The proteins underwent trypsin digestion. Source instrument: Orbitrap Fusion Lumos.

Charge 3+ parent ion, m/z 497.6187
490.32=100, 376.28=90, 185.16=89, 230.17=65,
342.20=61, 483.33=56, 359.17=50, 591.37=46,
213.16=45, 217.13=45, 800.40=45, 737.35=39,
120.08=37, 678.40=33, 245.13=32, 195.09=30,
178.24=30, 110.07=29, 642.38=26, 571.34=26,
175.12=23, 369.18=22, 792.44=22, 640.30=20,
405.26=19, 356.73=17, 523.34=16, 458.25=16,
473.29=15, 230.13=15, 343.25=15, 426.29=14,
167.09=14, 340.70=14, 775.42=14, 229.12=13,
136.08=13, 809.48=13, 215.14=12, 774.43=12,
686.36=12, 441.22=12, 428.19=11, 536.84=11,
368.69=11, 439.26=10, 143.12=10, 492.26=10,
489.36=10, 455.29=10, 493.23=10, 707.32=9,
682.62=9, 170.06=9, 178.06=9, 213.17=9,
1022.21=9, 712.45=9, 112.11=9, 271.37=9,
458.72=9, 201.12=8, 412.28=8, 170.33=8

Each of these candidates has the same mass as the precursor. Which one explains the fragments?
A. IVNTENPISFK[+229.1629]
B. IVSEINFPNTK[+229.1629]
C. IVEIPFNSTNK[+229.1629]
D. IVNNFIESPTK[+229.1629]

IVEIPFNSTNK[+229.1629], candidate C.

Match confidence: very high, 99%
What each peak is: 120.08 -> imm F, 185.16 -> a2, 213.16 -> b2, 230.17 -> whole tag, 342.20 -> b3, 359.17 -> int PFN, 376.28 -> y1, 439.26 -> int VEIP, 455.29 -> b4, 473.29 -> y2-NH3, 490.32 -> y2, 591.37 -> y3, 678.40 -> y4, 774.43 -> y5-H2O, 775.42 -> y5-NH3, 792.44 -> y5